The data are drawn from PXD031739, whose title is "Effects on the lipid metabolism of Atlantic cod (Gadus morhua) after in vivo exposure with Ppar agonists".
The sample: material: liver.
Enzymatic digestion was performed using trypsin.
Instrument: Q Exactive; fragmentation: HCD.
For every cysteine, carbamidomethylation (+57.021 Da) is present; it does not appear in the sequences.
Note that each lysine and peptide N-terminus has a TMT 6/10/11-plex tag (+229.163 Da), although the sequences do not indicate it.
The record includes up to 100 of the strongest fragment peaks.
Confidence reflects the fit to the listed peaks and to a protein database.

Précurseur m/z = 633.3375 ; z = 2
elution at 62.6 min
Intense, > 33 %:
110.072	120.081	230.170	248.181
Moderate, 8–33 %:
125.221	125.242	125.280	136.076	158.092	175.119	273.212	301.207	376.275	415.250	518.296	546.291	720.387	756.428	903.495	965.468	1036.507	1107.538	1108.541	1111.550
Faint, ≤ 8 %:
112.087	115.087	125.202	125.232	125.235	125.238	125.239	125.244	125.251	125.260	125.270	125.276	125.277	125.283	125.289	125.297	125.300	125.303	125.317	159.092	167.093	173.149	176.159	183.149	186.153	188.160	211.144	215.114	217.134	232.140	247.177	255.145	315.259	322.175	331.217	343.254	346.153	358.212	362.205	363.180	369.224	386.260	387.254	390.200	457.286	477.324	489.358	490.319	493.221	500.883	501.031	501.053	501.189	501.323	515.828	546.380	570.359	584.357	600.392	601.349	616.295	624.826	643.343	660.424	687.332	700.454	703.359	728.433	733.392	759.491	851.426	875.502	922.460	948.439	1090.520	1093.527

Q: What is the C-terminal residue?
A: R, arginine.

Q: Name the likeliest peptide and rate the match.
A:
  ANMPLFMGR (0.99)

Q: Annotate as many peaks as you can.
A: imm(R-NH3) = 112.087 | imm(F) = 120.081 | y1-NH3+ = 158.092 | y1+ = 175.119 | y2-NH3+ = 215.114 | intact tag = 230.170 | y2+ = 232.140 | a1+ = 273.212 | b1+ = 301.207 | y3-NH3+ = 346.153 | internal-PLF = 358.212 | y3+ = 363.180 | a2+ = 387.254 | b2+ = 415.250 | y4-NH3+ = 493.221 | a3+ = 518.296 | b3+ = 546.291 | parent-NH3++ = 624.826 | b4+ = 643.343 | y6-NH3+ = 703.359 | y6+ = 720.387 | a5+ = 728.433 | b5+ = 756.428 | y7+ = 851.426 | a6+ = 875.502 | b6+ = 903.495 | y8-NH3+ = 948.439 | y8+ = 965.468